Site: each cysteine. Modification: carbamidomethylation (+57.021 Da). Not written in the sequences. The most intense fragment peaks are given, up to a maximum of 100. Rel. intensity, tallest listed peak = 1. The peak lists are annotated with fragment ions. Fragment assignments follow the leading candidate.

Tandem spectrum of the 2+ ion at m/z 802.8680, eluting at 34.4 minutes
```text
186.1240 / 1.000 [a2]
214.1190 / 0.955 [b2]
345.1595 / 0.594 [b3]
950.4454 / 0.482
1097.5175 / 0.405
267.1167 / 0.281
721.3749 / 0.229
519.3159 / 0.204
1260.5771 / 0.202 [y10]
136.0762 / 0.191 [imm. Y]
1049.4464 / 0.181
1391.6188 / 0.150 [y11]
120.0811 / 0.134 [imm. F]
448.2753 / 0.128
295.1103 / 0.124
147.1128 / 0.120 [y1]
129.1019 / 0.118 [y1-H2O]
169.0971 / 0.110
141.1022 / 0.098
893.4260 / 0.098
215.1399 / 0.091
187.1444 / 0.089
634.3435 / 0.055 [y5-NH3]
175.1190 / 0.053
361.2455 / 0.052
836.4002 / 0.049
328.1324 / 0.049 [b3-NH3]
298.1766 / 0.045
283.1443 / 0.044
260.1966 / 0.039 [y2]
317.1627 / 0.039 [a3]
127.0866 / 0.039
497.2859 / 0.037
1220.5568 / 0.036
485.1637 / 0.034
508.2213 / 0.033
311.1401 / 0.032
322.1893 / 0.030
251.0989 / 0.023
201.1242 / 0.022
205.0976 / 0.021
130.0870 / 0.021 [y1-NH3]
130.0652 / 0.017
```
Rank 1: VNMCAAFCYEVLK
Confidence in the match: probable
Mods: only the fixed ones
Mass error: +1.1 ppm
Cleavages seen: 4 of 12
From protein: Dedicator of cytokinesis protein 11 (Dock11, A2AF47)
Organism: Mus musculus
Order not shown by the fragments: V1-N2, C4-V11

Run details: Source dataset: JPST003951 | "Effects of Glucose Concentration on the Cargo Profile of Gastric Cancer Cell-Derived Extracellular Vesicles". The sample under study is from Mus musculus. Enzyme used for proteolysis: trypsin. Instrument: Q Exactive.